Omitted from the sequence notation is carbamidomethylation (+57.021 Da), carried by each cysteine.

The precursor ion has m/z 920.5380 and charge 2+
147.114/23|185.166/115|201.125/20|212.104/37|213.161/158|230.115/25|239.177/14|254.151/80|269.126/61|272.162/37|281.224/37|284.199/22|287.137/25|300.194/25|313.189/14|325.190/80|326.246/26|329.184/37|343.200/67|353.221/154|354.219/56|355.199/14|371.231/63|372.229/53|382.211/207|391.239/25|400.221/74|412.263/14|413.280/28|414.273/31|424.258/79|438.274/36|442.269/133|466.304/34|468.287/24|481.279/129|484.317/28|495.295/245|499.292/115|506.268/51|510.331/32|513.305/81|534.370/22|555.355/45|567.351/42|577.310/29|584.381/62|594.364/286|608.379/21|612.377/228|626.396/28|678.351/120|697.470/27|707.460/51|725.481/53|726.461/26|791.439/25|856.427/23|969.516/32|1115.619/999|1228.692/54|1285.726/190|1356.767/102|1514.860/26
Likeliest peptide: IVISAAGIPNLITADMIK, firm
Mods: none | Calculated monoisotopic mass: 1839.0540 Da | Matched intensity: 67% | Bonds covered: 13 of 17 | Protein's organism: Homo sapiens
Interpreted peaks:
mz,ion
147.114,y(1)
185.166,a(2)
201.125,internal IS
212.104,internal PN
213.161,b(2)
230.115,internal SAA
254.151,internal ISA-18
272.162,internal ISA
287.137,internal SAAG
300.194,internal VIS
313.189,internal AAGI
325.190,internal IPN
326.246,b(3)
343.200,internal ISAA
371.231,internal VISA
382.211,internal GIPN
391.239,y(3)
413.280,b(4)
438.274,internal IPNL
442.269,internal NLIT
466.304,b(5)-18
484.317,b(5)
506.268,y(4)
555.355,b(6)
577.310,y(5)
584.381,a(7)
594.364,b(7)-18
612.377,b(7)
678.351,y(6)
791.439,y(7)
1115.619,y(10)
1285.726,y(12)
1356.767,y(13)

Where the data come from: The sample was taken from Homo sapiens. The data were collected using HCD fragmentation.